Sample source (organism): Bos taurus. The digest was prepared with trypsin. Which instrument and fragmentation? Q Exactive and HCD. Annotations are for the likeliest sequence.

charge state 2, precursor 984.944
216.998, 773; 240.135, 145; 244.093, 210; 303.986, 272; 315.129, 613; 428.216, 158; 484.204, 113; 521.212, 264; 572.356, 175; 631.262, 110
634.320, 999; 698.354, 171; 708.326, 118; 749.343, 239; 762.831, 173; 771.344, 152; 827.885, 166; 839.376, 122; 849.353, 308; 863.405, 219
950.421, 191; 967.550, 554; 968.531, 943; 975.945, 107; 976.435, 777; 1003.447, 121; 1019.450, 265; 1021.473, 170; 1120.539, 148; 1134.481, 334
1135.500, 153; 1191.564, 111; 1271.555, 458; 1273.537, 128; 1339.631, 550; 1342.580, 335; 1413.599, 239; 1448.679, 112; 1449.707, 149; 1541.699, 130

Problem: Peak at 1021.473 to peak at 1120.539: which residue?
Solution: That is a gap of 99.066, so it matches valine (V) (residue mass 99.068).

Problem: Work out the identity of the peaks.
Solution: 521.21 (y4), 849.35 (y7), 1019.45 (y9), 1134.48 (y10), 1271.56 (y11), 1342.58 (y12), 1413.60 (y13), 1541.70 (y14), 771.34 (y14^2), 827.89 (y15^2), 863.41 (y16^2), 244.09 (b2), 315.13 (b3), 428.22 (b4), 698.35 (b7), 950.42 (b9), 1021.47 (b10), 1120.54 (b11), 1191.56 (b12), 1448.68 (b14), 762.83 (y14-17^2), 1003.45 (b10-18), 975.95 (p-18^2), 976.44 (p-17^2)

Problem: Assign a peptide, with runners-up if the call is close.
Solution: NEAIQAAHDAVAQEGQ[+0.9840]C[+57.0215]R
Reliability: strong

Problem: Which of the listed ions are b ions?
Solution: b2, b3, b4, b7, b9, b10, b11, b12 and b14.

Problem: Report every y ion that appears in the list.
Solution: y4, y7, y9, y10, y11, y12, y13, y14, y15 and y16.

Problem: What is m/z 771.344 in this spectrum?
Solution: Peak at m/z 771.344, assigned y14^2: the last 14 residues (QAAHDAVAQEGQCR), charge 2+.

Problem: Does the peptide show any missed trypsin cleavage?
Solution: No.